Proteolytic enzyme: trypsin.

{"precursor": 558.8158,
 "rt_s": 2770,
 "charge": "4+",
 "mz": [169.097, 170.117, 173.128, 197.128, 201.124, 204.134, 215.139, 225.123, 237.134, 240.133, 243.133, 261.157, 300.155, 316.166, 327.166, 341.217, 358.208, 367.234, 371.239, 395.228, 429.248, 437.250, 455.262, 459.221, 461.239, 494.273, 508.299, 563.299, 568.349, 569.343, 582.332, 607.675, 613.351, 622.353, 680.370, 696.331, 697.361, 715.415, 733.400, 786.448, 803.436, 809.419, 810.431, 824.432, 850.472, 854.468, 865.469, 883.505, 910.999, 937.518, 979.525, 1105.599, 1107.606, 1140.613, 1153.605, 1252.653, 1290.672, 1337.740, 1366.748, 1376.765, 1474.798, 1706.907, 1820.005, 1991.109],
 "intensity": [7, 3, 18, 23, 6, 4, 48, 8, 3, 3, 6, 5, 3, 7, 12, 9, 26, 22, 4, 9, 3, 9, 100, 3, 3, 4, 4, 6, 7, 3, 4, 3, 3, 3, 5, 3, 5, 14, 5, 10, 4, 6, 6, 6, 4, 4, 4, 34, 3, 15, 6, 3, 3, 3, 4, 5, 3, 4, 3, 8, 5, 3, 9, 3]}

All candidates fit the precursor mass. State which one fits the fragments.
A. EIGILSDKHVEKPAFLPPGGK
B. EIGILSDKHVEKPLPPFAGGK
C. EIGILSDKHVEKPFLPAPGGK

A, peptide EIGILSDKHVEKPAFLPPGGK. In terms of matched b and y ions, the counts are 14 for A, 11 for B and 12 for C.

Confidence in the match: 99%
Peak identities: 455.262 -> y5+ | 215.139 -> a2+ | 883.505 -> y9+ | 358.208 -> y4+ | 715.415 -> y7+ | 786.448 -> y8+ | 1820.005 -> y17+ | 395.228 -> b4-H2O+ | 225.123 -> b2-H2O+ | 1376.765 -> y13+ | 568.349 -> y6+ | 316.166 -> internal PAF | 169.097 -> internal PA | 243.133 -> b2+ | 824.432 -> b15-NH3++ | 680.370 -> y13-NH3++ | 261.157 -> y3+ | 494.273 -> internal KHVE | 204.134 -> y2+ | 1706.907 -> y16+ | 613.351 -> b6+ | 300.155 -> b3+ | 237.134 -> internal HV | 429.248 -> internal PAFL
Probably co-isolated: SIALHTLEIDIHNAK, 3+, precursor 558.98. Ions: 201.124 -> b2+ | 582.332 -> y5+ | 697.361 -> y6+ | 1290.672 -> y11+ | 1474.798 -> y13+